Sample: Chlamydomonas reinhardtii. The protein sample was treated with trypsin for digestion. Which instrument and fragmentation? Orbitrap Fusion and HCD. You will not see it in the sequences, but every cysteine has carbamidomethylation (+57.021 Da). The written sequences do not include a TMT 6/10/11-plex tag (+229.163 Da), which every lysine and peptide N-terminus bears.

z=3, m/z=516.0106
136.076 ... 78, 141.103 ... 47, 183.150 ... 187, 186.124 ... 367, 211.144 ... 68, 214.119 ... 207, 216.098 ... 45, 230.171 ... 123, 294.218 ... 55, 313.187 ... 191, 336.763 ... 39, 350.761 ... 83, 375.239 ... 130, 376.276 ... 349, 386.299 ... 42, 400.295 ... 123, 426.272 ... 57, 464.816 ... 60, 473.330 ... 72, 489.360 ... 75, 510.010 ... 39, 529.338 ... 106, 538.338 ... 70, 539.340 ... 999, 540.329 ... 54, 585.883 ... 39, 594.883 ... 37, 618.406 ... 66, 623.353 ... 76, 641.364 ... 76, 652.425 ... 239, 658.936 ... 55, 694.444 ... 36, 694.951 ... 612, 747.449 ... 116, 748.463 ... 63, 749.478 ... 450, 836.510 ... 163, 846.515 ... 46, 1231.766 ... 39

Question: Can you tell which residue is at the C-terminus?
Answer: K, lysine.

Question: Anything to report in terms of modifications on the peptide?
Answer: No modification to report.

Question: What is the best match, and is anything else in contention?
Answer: KLVEELK
Probability correct: 99%
Runners-up: none

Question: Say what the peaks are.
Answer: {"376.28": "y1", "489.36": "y2", "618.41": "y3", "747.45": "y4", "846.52": "y5", "294.22": "b1++", "350.76": "b2++", "400.30": "b3++", "464.82": "b4++", "529.34": "b5++", "585.88": "b6++", "510.01": "prec-H2O+++", "230.17": "whole tag"}

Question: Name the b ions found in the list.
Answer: b1, b2, b3, b4, b5 and b6.

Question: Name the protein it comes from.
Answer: Chloroplast DnaJ-like protein 1 (CDJ1, Q66YD3), residues 399 to 405.

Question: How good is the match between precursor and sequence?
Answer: Theoretical m/z 516.0109; mass error -0.7 ppm.